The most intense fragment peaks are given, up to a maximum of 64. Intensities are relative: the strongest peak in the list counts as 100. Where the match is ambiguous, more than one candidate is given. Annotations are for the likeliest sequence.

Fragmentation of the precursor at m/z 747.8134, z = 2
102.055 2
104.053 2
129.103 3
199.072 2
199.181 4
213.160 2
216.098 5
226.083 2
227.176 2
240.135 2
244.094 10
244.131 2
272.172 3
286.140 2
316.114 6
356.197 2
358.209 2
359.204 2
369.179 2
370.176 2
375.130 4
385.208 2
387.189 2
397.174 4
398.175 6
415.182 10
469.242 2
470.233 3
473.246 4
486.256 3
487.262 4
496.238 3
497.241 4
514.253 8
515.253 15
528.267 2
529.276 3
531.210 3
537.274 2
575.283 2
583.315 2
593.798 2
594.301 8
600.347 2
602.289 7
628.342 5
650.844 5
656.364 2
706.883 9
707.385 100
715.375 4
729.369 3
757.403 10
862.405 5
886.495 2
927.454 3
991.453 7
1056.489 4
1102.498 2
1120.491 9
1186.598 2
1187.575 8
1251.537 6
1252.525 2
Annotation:
272.172 y2
359.204 y3
473.246 y4
602.289 y5
715.375 y6
862.405 y7
991.453 y8
496.238 y8^2
1120.491 y9
1251.537 y10
244.094 b2
375.130 b3
927.454 y8-64
1056.489 y9-64
1102.498 y9-18
226.083 b2-18
216.098 a2
102.055 Imm-E
104.053 Imm-M
Likeliest peptide: NEMEEM(+15.99)IENSPR (very high, 99%)
Mods: oxidation on M6; Monoisotopic mass: 1493.6126 Da; Error: -0.3 ppm; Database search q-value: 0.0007; Source protein: ATPase (SAMN02745219_02880, A0A1M6KGH9); Residues: 8-19; Residues whose order the peaks leave open: N1-E2, P11-R12

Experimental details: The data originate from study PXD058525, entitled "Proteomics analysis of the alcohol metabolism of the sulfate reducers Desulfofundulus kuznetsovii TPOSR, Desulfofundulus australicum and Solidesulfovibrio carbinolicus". Recorded for this sample: organism: Desulfofundulus kuznetsovii; strain: TPOSR; material: cells; genotype: wild type; treatment: electron donor: butanol; dose: 5 mM; medium: sulfate basal medium with cobalt and vitamin B12; time: mid-exponential phase; setting: 55 °C. Proteins were subjected to digestion with trypsin. Instrument used: Orbitrap Exploris 480. Fragmentation used: HCD.